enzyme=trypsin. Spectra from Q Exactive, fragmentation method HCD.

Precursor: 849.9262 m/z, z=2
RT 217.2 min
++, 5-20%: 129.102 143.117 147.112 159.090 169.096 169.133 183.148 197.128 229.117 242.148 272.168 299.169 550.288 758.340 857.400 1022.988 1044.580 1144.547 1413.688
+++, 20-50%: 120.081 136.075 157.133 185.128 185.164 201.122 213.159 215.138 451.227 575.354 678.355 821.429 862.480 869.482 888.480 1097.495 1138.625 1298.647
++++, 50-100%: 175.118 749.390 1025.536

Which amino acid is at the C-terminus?
It is arginine (R).

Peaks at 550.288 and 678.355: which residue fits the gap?
Subtraction gives 128.067, which matches the residue mass of glutamine (Q) (128.059).

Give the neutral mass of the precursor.
Applying (m/z − 1.00728) × 2 yields 1697.838 Da.

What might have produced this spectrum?
ALTDC[Carbamidomethyl]IYLAQVFER
Est. probability: 99%

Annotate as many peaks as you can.
F immonium (120.081), Y immonium (136.075), a2+ (157.133), y1+ (175.118), b2+ (185.128), internal LT-H2O (197.128), internal LT (215.138), internal AQV (299.169), y3+ (451.227), y4+ (550.288), y5+ (678.355), y6+ (749.390), y7+ (862.480), y8+ (1025.536), y9+ (1138.625), y10+ (1298.647), y11+ (1413.688)

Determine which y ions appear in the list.
y1, y3, y4, y5, y6, y7, y8, y9, y10 and y11.

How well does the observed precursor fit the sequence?
We calculate m/z 849.9296, so the error is -4.0 ppm.

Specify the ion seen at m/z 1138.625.
The peak at m/z 1138.625 belongs to y9+, i.e. the last 9 residues (IYLAQVFER), charge 1+.

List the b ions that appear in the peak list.
b2.